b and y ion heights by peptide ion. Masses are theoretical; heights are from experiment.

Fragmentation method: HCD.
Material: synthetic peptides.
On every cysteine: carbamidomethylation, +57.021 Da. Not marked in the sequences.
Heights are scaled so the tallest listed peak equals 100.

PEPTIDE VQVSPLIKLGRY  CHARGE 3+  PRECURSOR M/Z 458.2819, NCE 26
228.134: 43% = b2+, 318.695: 2% = y5++, 327.203: 3% = b3+, 375.237: 1% = y6++, 395.204: 5% = y3+, 431.779: 2% = y7++, 480.305: 47% = y8++, 508.288: 8% = y4+,
523.821: 38% = y9++, 573.356: 100% = y10++, 636.383: 7% = y5+, 637.385: 24% = y11++, 749.467: 3% = y6+, 959.604: 3% = y8+, 1046.636: 1% = y9+

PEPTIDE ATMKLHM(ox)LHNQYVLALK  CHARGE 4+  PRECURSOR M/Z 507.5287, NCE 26
147.113: 21% = y1+, 173.092: 15% = b2+, 260.197: 10% = y2+, 331.234: 17% = y3+, 398.535: 2% = b10+++, 432.228: 17% = b4+, 441.222: 46% = b11+++, 444.318: 52% = y4+,
495.576: 15% = b12+++, 528.599: 4% = b13+++, 540.278: 15% = b9++, 543.309: 6% = y9++, 543.386: 40% = y5+, 575.327: 12% = y14+++, 597.300: 17% = b10++, 599.851: 4% = y10++,
619.008: 100% = y15+++, 652.690: 69% = y16+++, 661.329: 44% = b11++, 673.368: 12% = y11++, 682.370: 2% = b6+, 706.450: 29% = y6+, 741.898: 10% = y12++, 742.860: 29% = b12++,
792.395: 21% = b13++, 798.440: 19% = y13++, 834.508: 2% = y7+, 848.937: 12% = b14++, 862.487: 8% = y14++, 884.455: 10% = b15++

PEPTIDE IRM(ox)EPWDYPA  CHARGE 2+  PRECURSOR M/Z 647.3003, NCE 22
187.108: 100% = y2+, 350.171: 15% = y3+, 465.198: 1% = y4+, 472.718: 7% = b7++, 546.270: 6% = b4+, 554.250: 32% = b8++, 602.776: 13% = b9++, 748.330: 4% = y6+,
829.403: 5% = b6+, 944.429: 25% = b7+, 1107.493: 100% = b8+

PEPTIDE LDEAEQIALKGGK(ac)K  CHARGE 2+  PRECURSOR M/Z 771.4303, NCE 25
147.113: 14% = y1+, 229.118: 15% = b2+, 317.218: 4% = y2+, 358.161: 20% = b3+, 374.240: 5% = y3+, 429.198: 18% = b4+, 431.261: 50% = y4+, 557.335: 7% = y10++,
558.241: 17% = b5+, 559.356: 33% = y5+, 584.814: 7% = b11++, 592.854: 32% = y11++, 657.375: 100% = y12++, 672.440: 23% = y6+, 686.299: 23% = b6+, 714.888: 30% = y13++,
743.477: 84% = y7+, 799.383: 29% = b7+, 856.561: 52% = y8+, 870.420: 19% = b8+, 983.504: 6% = b9+, 984.620: 43% = y9+, 1113.663: 28% = y10+, 1168.621: 6% = b11+,
1184.700: 12% = y11+, 1395.748: 12% = b13+

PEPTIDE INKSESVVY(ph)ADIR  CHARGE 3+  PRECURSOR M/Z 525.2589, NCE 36
175.119: 19% = y1+, 228.134: 4% = b2+, 288.203: 100% = y2+, 330.172: 3% = b6++, 356.229: 1% = b3+, 403.230: 11% = y3+, 408.686: 9% = y6++, 443.261: 3% = b4+,
474.267: 14% = y4+, 572.304: 2% = b5+, 659.336: 8% = b6+, 717.297: 54% = y5+, 758.404: 6% = b7+, 816.365: 30% = y6+, 857.473: 1% = b8+, 915.434: 3% = y7+,
1002.466: 5% = y8+, 1131.508: 3% = y9+, 1218.540: 8% = y10+

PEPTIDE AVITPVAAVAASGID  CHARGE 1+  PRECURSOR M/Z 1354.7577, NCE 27
284.197: 8% = b3+, 385.245: 28% = b4+, 482.297: 10% = b5+, 533.257: 10% = y6+, 581.366: 14% = b6+, 632.325: 10% = y7+, 652.403: 59% = b7+, 703.362: 9% = y8+,
723.440: 100% = b8+, 822.508: 96% = b9+, 893.545: 73% = b10+, 964.583: 53% = b11+, 970.520: 26% = y11+, 1051.615: 20% = b12+, 1071.568: 8% = y12+, 1108.636: 9% = b13+,
1221.720: 11% = b14+

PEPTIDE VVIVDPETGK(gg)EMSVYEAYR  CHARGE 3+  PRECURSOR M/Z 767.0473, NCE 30
175.119: 5% = y1+, 199.144: 45% = b2+, 312.228: 16% = b3+, 338.182: 3% = y2+, 409.219: 9% = y3+, 411.297: 2% = b4+, 526.324: 2% = b5+, 538.262: 7% = y4+,
695.327: 2% = y10++, 701.325: 20% = y5+, 723.838: 2% = y11++, 774.362: 9% = y12++, 800.394: 7% = y6+, 838.883: 2% = y13++, 887.426: 100% = y7+, 944.923: 18% = y15++,
994.457: 12% = y16++, 1018.466: 12% = y8+, 1050.999: 12% = y17++, 1100.533: 2% = y18++, 1147.509: 14% = y9+, 1389.647: 2% = y10+, 1446.668: 6% = y11+, 1547.716: 5% = y12+,
1773.811: 1% = y14+

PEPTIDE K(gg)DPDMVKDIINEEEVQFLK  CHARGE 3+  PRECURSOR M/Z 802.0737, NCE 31
147.113: 13% = y1+, 260.197: 9% = y2+, 358.172: 57% = b2+, 407.265: 16% = y3+, 522.245: 21% = b8++, 535.324: 15% = y4+, 568.285: 4% = y9++, 570.252: 4% = b4+,
578.787: 21% = b9++, 634.392: 10% = y5+, 635.329: 6% = b10++, 692.350: 2% = b11++, 701.292: 6% = b5+, 756.872: 5% = b12++, 763.435: 15% = y6+, 800.361: 16% = b6+,
802.930: 19% = y13++, 821.393: 5% = b13++, 852.464: 3% = y14++, 885.914: 8% = b14++, 892.477: 26% = y7+, 917.985: 8% = y15++, 928.456: 3% = b7+, 935.449: 4% = b15++,
999.478: 3% = b16++, 1021.520: 19% = y8+, 1024.024: 100% = y17++, 1043.483: 7% = b8+, 1073.012: 3% = b17++, 1081.538: 9% = y18++, 1135.563: 43% = y9+, 1156.567: 10% = b9+,
1248.647: 17% = y10+, 1269.651: 5% = b10+, 1361.731: 5% = y11+, 1476.758: 8% = y12+

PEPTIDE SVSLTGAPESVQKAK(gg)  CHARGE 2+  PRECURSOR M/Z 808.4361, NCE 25
187.108: 5% = b2+, 261.156: 10% = y1+, 274.140: 8% = b3+, 332.193: 6% = y2+, 387.224: 3% = b4+, 452.248: 4% = y7++, 460.288: 9% = y3+, 488.271: 6% = b5+,
500.775: 7% = y8++, 545.293: 2% = b6+, 564.804: 1% = y10++, 588.346: 10% = y4+, 615.328: 7% = y11++, 616.330: 10% = b7+, 671.870: 4% = y12++, 687.415: 3% = y5+,
715.386: 15% = y13++, 774.447: 7% = y6+, 842.425: 1% = b9+, 903.489: 2% = y7+, 1000.542: 100% = y8+, 1028.526: 2% = b11+, 1071.579: 9% = y9+, 1128.601: 32% = y10+,
1229.648: 19% = y11+, 1284.679: 1% = b13+, 1342.733: 1% = y12+, 1355.717: 5% = b14+, 1429.765: 3% = y13+

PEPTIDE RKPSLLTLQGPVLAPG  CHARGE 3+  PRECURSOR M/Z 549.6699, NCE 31
173.092: 100% = y2+, 244.129: 7% = y3+, 285.203: 1% = b2+, 455.298: 1% = b8++, 519.327: 4% = b9++, 547.838: 15% = b10++, 582.372: 2% = b5+, 596.364: 6% = b11++,
645.898: 38% = b12++, 695.456: 2% = b6+, 702.440: 12% = b13++, 737.959: 8% = b14++, 796.504: 1% = b7+, 909.588: 2% = b8+, 1037.647: 5% = b9+, 1094.668: 4% = b10+,
1290.789: 1% = b12+